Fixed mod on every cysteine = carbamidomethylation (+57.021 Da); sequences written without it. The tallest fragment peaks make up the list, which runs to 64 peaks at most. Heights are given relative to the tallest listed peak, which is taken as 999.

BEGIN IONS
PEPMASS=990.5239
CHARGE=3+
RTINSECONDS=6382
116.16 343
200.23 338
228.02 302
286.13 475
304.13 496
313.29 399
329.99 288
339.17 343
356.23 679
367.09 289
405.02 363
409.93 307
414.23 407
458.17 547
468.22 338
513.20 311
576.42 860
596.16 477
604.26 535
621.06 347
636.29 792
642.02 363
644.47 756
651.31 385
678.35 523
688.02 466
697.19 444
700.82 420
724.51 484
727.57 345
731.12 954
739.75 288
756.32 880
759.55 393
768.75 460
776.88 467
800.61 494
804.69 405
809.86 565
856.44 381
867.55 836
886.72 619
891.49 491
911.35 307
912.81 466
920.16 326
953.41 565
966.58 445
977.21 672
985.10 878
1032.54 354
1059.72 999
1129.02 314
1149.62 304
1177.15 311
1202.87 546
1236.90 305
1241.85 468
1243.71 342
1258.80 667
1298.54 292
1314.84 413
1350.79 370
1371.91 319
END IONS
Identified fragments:
576.42: y5
1059.72: y10
1258.80: y12 +QA
1371.91: y13 +I
304.13: b3 +STD
644.47: b7
1243.71: b13
856.44: b18^2
Peptide call: STDLGGLLDGISNGVQAIQAANQGITSIQK
Match confidence: long shot, 30%
Alternatives: [Carbamyl]-ILAFGRDAIADGGEIHILVHCHVGISR (long shot, 10%)
Neutral mass: 2968.550 Da

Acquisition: Taxon: Methylorubrum extorquens PA1. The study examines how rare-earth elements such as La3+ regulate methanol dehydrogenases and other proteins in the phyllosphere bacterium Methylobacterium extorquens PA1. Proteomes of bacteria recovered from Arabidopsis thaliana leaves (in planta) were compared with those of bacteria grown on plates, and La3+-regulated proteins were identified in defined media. Sample details: strain: PA1; material: bacterial cells. Protease used: trypsin. Instrument used: Orbitrap Fusion. Fragmentation used: HCD. Fragment masses are of low resolution, good to about 0.5 m/z.